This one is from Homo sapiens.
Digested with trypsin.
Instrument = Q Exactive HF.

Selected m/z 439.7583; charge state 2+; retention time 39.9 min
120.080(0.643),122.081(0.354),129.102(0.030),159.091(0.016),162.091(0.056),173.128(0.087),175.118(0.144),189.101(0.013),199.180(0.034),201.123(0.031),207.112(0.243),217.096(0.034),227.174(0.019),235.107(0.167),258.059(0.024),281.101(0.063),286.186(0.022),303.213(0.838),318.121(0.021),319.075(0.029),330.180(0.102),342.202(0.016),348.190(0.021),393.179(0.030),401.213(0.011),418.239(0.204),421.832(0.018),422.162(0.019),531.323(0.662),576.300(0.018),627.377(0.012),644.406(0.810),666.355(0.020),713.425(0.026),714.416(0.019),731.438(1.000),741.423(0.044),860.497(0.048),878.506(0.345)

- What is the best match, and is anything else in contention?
  FSILDKR
Match probability: 99%

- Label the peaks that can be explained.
  120.080 → imm. F
173.128 → SI-CO internal
175.118 → y1+
199.180 → IL-CO internal
201.123 → SI internal
207.112 → a2+
217.096 → b2-H2O+
227.174 → IL internal
235.107 → b2+
286.186 → y2-NH3+
303.213 → y2+
330.180 → b3-H2O+
342.202 → ILD internal
348.190 → b3+
401.213 → y3-NH3+
418.239 → y3+
531.323 → y4+
576.300 → b5+
627.377 → y5-NH3+
644.406 → y5+
713.425 → y6-H2O+
714.416 → y6-NH3+
731.438 → y6+
878.506 → parent+

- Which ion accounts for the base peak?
  Assignment for m/z 731.438: y6+, i.e. the last 6 residues (SILDKR), charge 1+.

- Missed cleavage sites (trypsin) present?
  1: after K6.

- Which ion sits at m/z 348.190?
  m/z 348.190 is due to b3+, that is, the first 3 residues (FSI), charge 1+.

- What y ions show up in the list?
  y1, y2, y3, y4, y5 and y6.